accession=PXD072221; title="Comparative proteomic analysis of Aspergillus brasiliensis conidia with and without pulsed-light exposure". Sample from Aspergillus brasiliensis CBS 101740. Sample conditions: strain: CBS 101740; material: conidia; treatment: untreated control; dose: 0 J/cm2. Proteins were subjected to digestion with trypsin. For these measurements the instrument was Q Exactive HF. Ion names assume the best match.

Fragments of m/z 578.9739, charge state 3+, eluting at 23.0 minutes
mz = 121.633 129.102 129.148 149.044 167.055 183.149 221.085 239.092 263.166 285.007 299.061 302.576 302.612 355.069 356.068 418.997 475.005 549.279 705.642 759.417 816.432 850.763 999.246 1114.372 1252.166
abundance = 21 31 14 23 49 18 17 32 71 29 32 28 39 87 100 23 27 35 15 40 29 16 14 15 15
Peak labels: 549.279: y4; 759.417: y6 +PI; 816.432: y7 +G
Possible peptides: {"KPM[Oxidation]KGM[Oxidation]LTGPITC[Carbamidomethyl]LR": "60%"}